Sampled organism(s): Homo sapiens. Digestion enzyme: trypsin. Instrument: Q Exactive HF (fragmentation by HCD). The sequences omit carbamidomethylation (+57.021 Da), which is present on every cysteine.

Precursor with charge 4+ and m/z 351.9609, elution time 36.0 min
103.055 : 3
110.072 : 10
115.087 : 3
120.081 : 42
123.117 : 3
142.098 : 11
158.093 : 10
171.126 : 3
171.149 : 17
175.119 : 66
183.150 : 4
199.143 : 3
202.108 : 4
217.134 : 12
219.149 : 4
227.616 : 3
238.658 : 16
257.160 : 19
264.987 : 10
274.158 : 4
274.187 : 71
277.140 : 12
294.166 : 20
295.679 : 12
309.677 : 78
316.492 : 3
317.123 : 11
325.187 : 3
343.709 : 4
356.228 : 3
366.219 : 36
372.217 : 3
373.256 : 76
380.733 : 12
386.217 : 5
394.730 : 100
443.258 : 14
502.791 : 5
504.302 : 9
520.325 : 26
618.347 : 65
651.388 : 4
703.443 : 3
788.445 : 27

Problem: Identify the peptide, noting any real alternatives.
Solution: HRPLNLGPFVVR 99%

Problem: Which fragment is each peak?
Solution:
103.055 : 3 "?"
110.072 : 10 "H immonium"
115.087 : 3 "?"
120.081 : 42 "F immonium"
123.117 : 3 "?"
142.098 : 11 "?"
158.093 : 10 "y1-NH3+"
171.126 : 3 "?"
171.149 : 17 "VV-CO internal"
175.119 : 66 "y1+"
183.150 : 4 "?"
199.143 : 3 "VV internal"
202.108 : 4 "?"
217.134 : 12 "?"
219.149 : 4 "?"
227.616 : 3 "?"
238.658 : 16 "?"
257.160 : 19 "y2-NH3+"
264.987 : 10 "?"
274.158 : 4 "?"
274.187 : 71 "y2+"
277.140 : 12 "b2-NH3+"
294.166 : 20 "b2+"
295.679 : 12 "?"
309.677 : 78 "b5++"
316.492 : 3 "?"
317.123 : 11 "?"
325.187 : 3 "PLN internal"
343.709 : 4 "?"
356.228 : 3 "y3-NH3+"
366.219 : 36 "b6++"
372.217 : 3 "?"
373.256 : 76 "y3+"
380.733 : 12 "?"
386.217 : 5 "b7-NH3++"
394.730 : 100 "b7++"
443.258 : 14 "b8++"
502.791 : 5 "?"
504.302 : 9 "b4+"
520.325 : 26 "y4+"
618.347 : 65 "b5+"
651.388 : 4 "?"
703.443 : 3 "?"
788.445 : 27 "b7+"

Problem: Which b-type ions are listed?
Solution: b2, b4, b5, b6, b7 and b8.

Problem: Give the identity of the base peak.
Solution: For m/z 394.730, the assignment is b7++: the first 7 residues (HRPLNLG), charge 2+.